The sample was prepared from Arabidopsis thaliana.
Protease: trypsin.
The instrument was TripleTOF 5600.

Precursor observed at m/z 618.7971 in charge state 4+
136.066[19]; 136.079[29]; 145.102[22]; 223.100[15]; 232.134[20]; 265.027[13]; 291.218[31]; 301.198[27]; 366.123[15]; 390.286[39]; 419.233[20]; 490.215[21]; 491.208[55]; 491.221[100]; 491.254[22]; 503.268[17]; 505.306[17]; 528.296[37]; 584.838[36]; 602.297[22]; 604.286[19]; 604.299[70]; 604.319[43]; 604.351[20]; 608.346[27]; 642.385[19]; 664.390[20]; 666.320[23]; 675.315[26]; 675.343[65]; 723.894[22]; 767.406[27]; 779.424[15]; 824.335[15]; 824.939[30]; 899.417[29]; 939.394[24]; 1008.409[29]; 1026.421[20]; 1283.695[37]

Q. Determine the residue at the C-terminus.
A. K, lysine.

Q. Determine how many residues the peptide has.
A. The peptide has 18 residues.

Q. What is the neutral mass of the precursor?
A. (m/z − 1.00728) × 4 = 2471.159 Da.

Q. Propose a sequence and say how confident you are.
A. {"(+144.10)-SSGDLAC(+45.99)DSYDLYK(+144.10)DDVK(+144.10)": 0.99}

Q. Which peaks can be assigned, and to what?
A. 291.218 y1 +K(+144.10) | 390.286 y2 +V | 505.306 y3 +D | 528.296 y6^2 +YK(+144.10)D | 584.838 y7^2 +L | 1283.695 y8 +D | 723.894 y9^2 +Y | 767.406 y10^2 +S | 899.417 y12^2 +C(+45.99)D | 491.221 b4 | 604.299 b5 +L | 675.343 b6 +A | 824.335 b7 +C(+45.99) | 666.320 int(YK(+144.10)DD)

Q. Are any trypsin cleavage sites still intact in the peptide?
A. Missed after K14; count 1.

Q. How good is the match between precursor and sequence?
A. With a calculated m/z of 618.7963, the error comes to +1.3 ppm.

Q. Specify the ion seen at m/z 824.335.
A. Ion b7 is the peak at m/z 824.335: the first 7 residues (SSGDLAC), charge 1+.